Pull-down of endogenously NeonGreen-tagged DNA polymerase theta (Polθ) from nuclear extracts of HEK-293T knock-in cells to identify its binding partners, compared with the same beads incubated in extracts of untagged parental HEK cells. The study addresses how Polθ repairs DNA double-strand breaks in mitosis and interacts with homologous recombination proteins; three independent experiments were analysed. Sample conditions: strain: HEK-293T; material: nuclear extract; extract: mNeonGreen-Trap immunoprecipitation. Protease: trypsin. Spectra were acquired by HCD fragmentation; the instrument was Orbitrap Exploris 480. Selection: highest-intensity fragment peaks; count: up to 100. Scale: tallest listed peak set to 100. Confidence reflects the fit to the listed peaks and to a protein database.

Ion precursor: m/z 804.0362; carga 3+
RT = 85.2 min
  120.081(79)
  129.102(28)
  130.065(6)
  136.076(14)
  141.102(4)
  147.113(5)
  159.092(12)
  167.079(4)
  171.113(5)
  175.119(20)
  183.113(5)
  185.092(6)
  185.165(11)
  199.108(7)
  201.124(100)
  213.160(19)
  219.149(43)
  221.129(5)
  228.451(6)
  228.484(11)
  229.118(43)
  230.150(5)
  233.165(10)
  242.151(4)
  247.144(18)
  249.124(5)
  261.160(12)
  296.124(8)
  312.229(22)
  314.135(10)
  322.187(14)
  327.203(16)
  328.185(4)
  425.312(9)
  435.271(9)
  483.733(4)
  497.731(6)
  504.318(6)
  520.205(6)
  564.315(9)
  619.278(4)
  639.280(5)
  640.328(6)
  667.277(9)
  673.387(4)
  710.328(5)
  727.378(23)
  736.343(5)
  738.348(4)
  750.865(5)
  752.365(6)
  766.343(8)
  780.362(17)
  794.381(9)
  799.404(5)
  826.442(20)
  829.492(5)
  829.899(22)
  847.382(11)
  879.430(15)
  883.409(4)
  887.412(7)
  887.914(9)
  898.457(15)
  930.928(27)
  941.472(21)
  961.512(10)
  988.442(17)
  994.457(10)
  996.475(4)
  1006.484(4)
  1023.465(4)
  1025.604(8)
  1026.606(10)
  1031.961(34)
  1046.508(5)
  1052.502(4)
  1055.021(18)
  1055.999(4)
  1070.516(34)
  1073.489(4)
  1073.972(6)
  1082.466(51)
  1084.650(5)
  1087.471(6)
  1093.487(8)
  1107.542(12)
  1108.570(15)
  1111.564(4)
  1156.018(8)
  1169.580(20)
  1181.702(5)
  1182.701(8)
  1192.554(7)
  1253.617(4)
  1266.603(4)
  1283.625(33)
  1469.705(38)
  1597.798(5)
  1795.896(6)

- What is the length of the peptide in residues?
  The peptide is 21 residues long.

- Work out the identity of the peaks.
  120.081 (immonium F) | 219.149 (a2+) | 1031.961 (y18++) | 930.928 (y16++) | 829.899 (y14++) | 175.119 (y1+) | 247.144 (b2+) | 988.442 (y17++) | 322.187 (y2+) | 159.092 (immonium W) | 794.381 (y13++) | 887.914 (y15++ iso1) | 1156.018 (y20++) | 887.412 (y15++) | 1073.972 (y19-NH3++) | 736.343 (y6+) | 750.865 (y12++) | 619.278 (b6-H2O+) | 883.409 (y7+)

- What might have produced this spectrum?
  1. VFTSDSDASGWAFRFPMGEFR, probability 99%
Probable second peptide in the scan: DLVGMGHHFLPSEPTKWNVEDVYEFIR (4+), giving 229.118 (b2+) | 328.185 (b3+) | 435.271 (y3+) | 564.315 (y4+) | 710.328 (b7+) | 727.378 (y5+) | 826.442 (y6+) | 941.472 (y7+) | 994.457 (b9+) | 1070.516 (y8+) | 1107.542 (b10+) | 1169.580 (y9+) | 1283.625 (y10+) | 1469.705 (y11+) | 1597.798 (y12+) | 1795.896 (y14+)